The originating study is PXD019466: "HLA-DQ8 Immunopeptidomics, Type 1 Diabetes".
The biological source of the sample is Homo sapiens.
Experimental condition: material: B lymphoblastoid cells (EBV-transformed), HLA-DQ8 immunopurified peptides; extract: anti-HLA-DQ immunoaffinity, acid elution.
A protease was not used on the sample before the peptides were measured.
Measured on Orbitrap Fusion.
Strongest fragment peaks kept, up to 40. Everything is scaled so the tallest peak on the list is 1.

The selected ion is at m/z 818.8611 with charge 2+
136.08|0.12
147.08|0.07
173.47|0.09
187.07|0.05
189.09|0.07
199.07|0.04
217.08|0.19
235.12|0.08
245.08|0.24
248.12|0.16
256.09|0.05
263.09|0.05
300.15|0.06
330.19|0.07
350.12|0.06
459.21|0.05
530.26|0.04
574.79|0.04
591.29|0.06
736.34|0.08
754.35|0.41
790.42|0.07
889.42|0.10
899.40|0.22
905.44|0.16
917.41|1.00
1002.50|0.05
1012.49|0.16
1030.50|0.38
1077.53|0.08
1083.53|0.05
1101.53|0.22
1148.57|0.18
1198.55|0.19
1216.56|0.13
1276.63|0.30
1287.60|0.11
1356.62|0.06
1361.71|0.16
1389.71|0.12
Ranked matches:
- HPINEYYIADASED (0.99)
Elemental formula: C72H101N17O27 | Theoretical neutral mass: 1635.7053 Da | Bond coverage: 9 of 13 | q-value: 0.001 | Source protein: Sortilin-related receptor (SORL1, Q92673) | Organism: Homo sapiens | Precursor neutral mass: 1635.708 Da
Peak identities:
136.08|0.12 (immonium Y)
147.08|0.07 (n/a)
173.47|0.09 (n/a)
187.07|0.05 (int AD)
189.09|0.07 (int SE-CO)
199.07|0.04 (int SE-H2O)
217.08|0.19 (int SE)
235.12|0.08 (b2)
245.08|0.24 (y2-H2O)
248.12|0.16 (n/a)
256.09|0.05 (n/a)
263.09|0.05 (y2)
300.15|0.06 (int IAD)
330.19|0.07 (b3-H2O)
350.12|0.06 (y3)
459.21|0.05 (b7 2+)
530.26|0.04 (n/a)
574.79|0.04 (n/a)
591.29|0.06 (b5)
736.34|0.08 (b6-H2O)
754.35|0.41 (b6)
790.42|0.07 (n/a)
889.42|0.10 (a7)
899.40|0.22 (b7-H2O)
905.44|0.16 (n/a)
917.41|1.00 (b7)
1002.50|0.05 (a8)
1012.49|0.16 (b8-H2O)
1030.50|0.38 (b8)
1077.53|0.08 (n/a)
1083.53|0.05 (b9-H2O)
1101.53|0.22 (b9)
1148.57|0.18 (n/a)
1198.55|0.19 (b10-H2O)
1216.56|0.13 (b10)
1276.63|0.30 (n/a)
1287.60|0.11 (b11)
1356.62|0.06 (b12-H2O)
1361.71|0.16 (n/a)
1389.71|0.12 (n/a)